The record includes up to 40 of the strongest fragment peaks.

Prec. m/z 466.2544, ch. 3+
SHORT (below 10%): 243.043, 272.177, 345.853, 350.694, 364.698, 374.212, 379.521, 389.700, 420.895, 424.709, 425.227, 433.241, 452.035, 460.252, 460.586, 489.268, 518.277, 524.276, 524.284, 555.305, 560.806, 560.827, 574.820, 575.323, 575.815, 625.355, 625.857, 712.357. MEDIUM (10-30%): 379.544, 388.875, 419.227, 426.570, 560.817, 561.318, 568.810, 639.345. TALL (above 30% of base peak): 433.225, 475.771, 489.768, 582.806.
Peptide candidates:
1) RGRTGAEHLWLT - 0.90
Precursor error: +3.0 ppm; Intensity explained: 56%; Bonds covered: 5 of 11; Source protein: rRNA methyltransferase 2, mitochondrial (Mrm2, Q9CPY0); Taxon: Mus musculus; Precursor neutral mass: 1395.741 Da
Matched peaks: 364.698 b7++, 419.227 y3+, 424.709 b8-NH3++, 433.225 b8++, 460.252 prec-H2O+++, 460.586 prec-NH3+++, 489.768 b9++, 582.806 b10++, 639.345 b11++

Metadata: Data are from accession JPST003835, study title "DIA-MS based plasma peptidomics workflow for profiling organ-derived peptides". The sample was sourced from Mus musculus. Experimental condition: material: liver; extract: endogenous peptide extract. No protease was used to prepare these peptides. Measurements were performed with timsTOF HT as the instrument.